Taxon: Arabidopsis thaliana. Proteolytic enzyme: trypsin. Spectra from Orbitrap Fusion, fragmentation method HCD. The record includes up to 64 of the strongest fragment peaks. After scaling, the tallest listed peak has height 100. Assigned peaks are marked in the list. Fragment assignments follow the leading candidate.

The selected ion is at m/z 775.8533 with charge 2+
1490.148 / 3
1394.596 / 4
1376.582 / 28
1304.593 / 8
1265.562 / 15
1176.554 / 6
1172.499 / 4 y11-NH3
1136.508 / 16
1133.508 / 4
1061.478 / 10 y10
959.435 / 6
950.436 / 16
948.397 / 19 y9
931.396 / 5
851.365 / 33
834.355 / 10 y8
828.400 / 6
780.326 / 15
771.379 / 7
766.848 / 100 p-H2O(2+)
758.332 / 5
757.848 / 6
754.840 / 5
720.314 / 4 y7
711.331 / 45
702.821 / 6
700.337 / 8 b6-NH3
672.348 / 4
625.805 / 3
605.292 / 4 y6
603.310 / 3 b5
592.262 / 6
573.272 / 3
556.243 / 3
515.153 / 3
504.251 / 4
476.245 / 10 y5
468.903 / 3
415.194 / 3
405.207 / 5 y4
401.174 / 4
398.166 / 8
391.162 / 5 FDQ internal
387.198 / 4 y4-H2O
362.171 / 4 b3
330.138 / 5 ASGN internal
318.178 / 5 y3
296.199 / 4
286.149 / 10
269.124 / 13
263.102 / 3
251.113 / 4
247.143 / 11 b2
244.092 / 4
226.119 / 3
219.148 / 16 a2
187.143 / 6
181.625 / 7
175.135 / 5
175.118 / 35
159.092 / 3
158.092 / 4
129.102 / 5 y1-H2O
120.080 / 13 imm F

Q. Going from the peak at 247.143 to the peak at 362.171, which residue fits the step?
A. The spacing of 115.028 matches aspartate (D), whose residue mass is 115.027.

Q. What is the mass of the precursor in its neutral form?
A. The expression (m/z − 1.00728) × 2 evaluates to 1549.692 Da.

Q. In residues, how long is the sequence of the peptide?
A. The peptide is 14 residues long.

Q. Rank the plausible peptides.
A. VFDQLNNDEASGNK
Confidence: very high, 99%